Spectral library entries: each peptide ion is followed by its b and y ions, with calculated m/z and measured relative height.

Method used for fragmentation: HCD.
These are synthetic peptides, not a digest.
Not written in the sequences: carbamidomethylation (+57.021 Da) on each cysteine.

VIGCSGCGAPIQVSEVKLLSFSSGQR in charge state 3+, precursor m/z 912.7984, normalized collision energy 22
1299.618=5.1 (b13)
1281.638=1.7 (b25(2+))
1262.618=44.1 (y24(2+))
1234.107=6.8 (y23(2+))
1189.098=1.7 (b23(2+))
1154.092=52.5 (y22(2+))
1122.627=3.4 (y10)
1110.576=40.7 (y21(2+))
1082.065=22.0 (y20(2+))
1072.491=3.4 (b11)
1028.532=3.4 (b20(2+))
1002.050=57.6 (y19(2+))
994.532=8.5 (y9)
985.016=10.2 (b19(2+))
973.539=18.6 (y18(2+))
938.020=100.0 (y17(2+))
928.474=8.5 (b18(2+))
881.448=11.9 (y8)
862.355=25.4 (b9)
832.952=10.2 (y15(2+))
791.317=3.4 (b8)
768.923=6.8 (y14(2+))
768.363=18.6 (y7)
734.296=15.3 (b7)
719.388=18.6 (y13(2+))
681.331=6.8 (y6)
675.872=1.7 (y12(2+))
611.351=5.1 (y11(2+))
574.265=6.8 (b6)
561.817=5.1 (y10(2+))
534.263=6.8 (y5)
517.244=11.9 (b5)
447.231=3.4 (y4)
430.212=22.0 (b4)
360.199=1.7 (y3)
270.181=6.8 (b3)
213.160=27.1 (b2)
175.119=3.4 (y1)

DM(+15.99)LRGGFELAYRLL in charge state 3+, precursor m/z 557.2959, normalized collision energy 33
1035.493=4.0 (b9)
922.409=48.0 (b8)
877.514=6.0 (y7)
793.366=22.0 (b7)
748.472=36.0 (y6)
713.351=2.0 (b12(2+))
704.409=12.0 (y12(2+))
647.867=4.0 (y11(2+))
646.298=9.0 (b6)
635.388=100.0 (y5)
564.350=65.0 (y4)
532.255=2.0 (b4)
518.250=2.0 (b9(2+))
461.708=9.0 (b8(2+))
401.287=10.0 (y3)
397.187=3.0 (b7(2+))
374.739=2.0 (y6(2+))
323.652=2.0 (b6(2+))
318.197=4.0 (y5(2+))
263.070=7.0 (b2)
245.186=2.0 (y2)
132.102=2.0 (y1)

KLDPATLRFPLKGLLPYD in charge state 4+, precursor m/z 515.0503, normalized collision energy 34
832.517=5.0 (b15(2+))
775.974=12.0 (b14(2+))
766.945=1.0 (y13(2+))
719.432=6.0 (b13(2+))
690.922=24.0 (b12(2+))
642.052=4.0 (b17(3+))
626.874=27.0 (b11(2+))
587.698=13.0 (b16(3+))
570.332=3.0 (b10(2+))
555.347=38.0 (b15(3+))
525.303=2.0 (b5)
521.806=8.0 (b9(2+))
517.652=15.0 (b14(3+))
507.245=2.0 (y4)
479.957=2.0 (b13(3+))
454.266=3.0 (b4)
448.272=8.0 (b8(2+))
394.161=14.0 (y3)
357.213=38.0 (b3)
297.108=14.0 (y2)
242.186=8.0 (b2)
134.045=100.0 (y1)